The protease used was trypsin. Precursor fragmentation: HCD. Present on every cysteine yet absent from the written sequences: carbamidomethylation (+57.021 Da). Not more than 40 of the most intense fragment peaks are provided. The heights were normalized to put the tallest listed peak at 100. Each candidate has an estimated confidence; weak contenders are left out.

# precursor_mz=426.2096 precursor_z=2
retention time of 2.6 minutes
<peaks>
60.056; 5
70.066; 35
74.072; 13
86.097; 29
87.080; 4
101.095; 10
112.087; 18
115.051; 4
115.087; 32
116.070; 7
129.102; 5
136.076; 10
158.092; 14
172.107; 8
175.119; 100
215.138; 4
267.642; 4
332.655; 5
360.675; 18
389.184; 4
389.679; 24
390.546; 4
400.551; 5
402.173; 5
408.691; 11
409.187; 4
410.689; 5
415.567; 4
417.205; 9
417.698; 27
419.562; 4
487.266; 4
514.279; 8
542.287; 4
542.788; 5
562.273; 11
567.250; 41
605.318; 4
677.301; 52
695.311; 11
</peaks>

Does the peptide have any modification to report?
Yes, the peptide has methylation on R3.

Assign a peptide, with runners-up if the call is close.
1) GGR[+14.0157]GGYDR, probability 95%

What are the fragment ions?
- 175.12: y1
- 567.25: y5
- 115.05: b2
- 562.27: b6
- 677.30: b7
- 158.09: y1-NH3
- 360.68: y6-NH3^2
- 389.18: y7-NH3^2
- 417.21: prec-H2O^2
- 417.70: prec-NH3^2
- 112.09: imm(R-NH3)
- 136.08: imm(Y)

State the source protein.
RNA-binding protein FUS (FUS, P35637), residues 474 to 481.